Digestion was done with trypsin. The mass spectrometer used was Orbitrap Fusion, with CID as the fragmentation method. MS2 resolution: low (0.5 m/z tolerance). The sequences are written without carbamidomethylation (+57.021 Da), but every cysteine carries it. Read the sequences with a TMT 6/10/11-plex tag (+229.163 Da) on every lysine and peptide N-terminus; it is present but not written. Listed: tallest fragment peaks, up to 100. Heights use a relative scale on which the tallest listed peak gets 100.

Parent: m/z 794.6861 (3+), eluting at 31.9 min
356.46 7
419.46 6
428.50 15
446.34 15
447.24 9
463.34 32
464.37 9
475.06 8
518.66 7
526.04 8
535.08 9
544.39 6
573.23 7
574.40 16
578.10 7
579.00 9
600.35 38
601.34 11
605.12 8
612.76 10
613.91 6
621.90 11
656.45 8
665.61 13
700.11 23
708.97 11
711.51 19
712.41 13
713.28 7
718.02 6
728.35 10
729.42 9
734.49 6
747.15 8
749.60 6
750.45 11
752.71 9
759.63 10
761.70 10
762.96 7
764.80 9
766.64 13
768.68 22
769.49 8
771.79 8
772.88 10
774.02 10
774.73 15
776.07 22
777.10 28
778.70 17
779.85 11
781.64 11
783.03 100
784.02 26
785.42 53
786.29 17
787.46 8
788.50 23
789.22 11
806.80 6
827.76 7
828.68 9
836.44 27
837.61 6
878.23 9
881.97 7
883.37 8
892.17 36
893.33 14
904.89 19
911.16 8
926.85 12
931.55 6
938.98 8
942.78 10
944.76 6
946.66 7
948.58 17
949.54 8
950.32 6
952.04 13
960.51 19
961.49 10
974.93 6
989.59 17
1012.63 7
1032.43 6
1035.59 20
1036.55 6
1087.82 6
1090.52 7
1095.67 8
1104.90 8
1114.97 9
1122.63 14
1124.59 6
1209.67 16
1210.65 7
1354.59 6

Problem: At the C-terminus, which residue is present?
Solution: R (arginine).

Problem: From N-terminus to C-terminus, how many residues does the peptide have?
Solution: 22 residues long.

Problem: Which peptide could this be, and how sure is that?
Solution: SEQHGSSSGSSSSYGQHGSGSR
Match probability: 99%
Next best: none close

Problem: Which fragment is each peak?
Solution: 428.50 b6^2, 446.34 b2, 463.34 y5, 464.37 y5 iso1, 574.40 b3, 600.35 y6, 601.34 y6 iso1, 621.90 b11-18^2, 708.97 b13-18^2, 711.51 b4, 718.02 b13^2, 728.35 y7, 750.45 b5-18, 785.42 y8, 786.29 y8 iso1, 836.44 y18^2, 892.17 b16^2, 931.55 y9-17, 948.58 y9, 949.54 y9 iso1, 1012.63 b8-17, 1035.59 y10, 1036.55 y10 iso1, 1095.67 b21-18^2, 1122.63 y11, 1209.67 y12, 1210.65 y12 iso1